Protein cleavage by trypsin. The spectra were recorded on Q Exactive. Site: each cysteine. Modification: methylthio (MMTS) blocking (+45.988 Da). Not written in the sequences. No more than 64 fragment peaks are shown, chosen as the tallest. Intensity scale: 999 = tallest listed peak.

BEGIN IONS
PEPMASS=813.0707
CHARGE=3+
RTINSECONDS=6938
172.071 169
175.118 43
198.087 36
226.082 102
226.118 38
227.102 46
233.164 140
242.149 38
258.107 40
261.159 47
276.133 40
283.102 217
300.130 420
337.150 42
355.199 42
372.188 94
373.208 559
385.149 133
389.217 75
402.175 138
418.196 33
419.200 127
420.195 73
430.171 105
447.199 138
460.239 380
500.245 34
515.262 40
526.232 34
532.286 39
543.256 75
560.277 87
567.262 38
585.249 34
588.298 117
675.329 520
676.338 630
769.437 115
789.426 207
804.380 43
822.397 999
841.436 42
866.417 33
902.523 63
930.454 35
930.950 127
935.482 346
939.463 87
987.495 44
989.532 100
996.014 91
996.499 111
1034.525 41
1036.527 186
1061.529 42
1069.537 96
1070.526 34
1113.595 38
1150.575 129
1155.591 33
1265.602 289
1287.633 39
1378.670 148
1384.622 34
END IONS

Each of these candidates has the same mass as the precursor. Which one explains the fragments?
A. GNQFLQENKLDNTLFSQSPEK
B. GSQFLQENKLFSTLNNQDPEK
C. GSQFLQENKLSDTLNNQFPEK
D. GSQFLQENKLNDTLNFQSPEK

(A)
Matched b and y ions by option: 18 for A, 2 for B, 2 for C and 4 for D.

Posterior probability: 0.99
Assignments: 172.07 = b2; 227.10 = int(PE); 233.16 = int(FL-CO); 242.15 = int(LQ); 258.11 = int(QE); 261.16 = int(FL); 276.13 = int(QF); 283.10 = b3-NH3; 300.13 = b3; 355.20 = y3-H2O; 372.19 = int(ENK); 373.21 = y3; 389.22 = int(QFL); 419.20 = a4; 430.17 = b4-NH3; 447.20 = b4; 460.24 = y4; 500.25 = int(QENK); 532.29 = a5; 543.26 = b5-NH3; 560.28 = b5; 588.30 = y5; 675.33 = y6; 804.38 = y7-H2O; 822.40 = y7; 930.45 = y16-H2O++; 930.95 = y16-NH3++; 935.48 = y8; 939.46 = y16++; 987.50 = y17-NH3++; 996.01 = y17++; 1036.53 = y9; 1069.54 = y18++; 1150.58 = y10; 1265.60 = y11; 1287.63 = b11; 1378.67 = y12